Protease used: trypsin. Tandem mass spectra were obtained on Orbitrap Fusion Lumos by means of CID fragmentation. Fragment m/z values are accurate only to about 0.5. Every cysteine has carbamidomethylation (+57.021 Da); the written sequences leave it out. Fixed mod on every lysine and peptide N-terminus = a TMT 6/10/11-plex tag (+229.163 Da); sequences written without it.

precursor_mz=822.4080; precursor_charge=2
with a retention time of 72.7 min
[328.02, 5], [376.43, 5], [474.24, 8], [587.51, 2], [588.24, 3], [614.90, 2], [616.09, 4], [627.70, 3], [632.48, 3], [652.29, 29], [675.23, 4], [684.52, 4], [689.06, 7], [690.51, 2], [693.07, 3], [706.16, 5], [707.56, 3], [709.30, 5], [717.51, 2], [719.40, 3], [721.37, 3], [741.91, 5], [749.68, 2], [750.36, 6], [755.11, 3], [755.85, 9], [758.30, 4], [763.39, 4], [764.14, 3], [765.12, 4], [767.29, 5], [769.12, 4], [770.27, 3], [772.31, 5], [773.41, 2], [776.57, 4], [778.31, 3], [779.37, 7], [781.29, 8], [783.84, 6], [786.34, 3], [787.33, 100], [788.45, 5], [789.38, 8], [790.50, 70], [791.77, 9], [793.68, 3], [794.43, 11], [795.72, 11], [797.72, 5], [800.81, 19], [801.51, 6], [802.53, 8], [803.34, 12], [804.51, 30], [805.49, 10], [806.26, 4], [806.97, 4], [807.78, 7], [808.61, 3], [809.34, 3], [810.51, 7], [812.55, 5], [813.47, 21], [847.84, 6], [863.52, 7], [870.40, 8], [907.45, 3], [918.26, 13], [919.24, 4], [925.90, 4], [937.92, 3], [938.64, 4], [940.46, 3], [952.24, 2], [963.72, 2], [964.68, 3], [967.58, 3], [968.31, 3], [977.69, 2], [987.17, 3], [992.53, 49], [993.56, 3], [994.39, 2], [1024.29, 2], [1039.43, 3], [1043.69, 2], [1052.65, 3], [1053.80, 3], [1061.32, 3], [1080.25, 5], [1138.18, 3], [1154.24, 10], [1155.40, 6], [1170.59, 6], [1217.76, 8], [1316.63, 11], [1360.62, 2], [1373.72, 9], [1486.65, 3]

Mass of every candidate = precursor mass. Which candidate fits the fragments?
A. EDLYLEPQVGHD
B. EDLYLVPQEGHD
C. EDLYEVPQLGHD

Choice A, EDLYLEPQVGHD. Looking at matched b and y ions, we get 13 for A, 10 for B and 9 for C.

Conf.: very strong, 99%
Peak annotations: y(6) = 652.29; y(7) = 781.29; y(10) = 1170.59; b(2) = 474.24; b(4) = 750.36; b(5) = 863.52; b(6) = 992.53; b(8) = 1217.76; b(9) = 1316.63; b(10) = 1373.72; b(11)++ = 755.85; y(7)-H2O = 763.39; parent-H2O++ = 813.47; b(6) M+1 = 993.56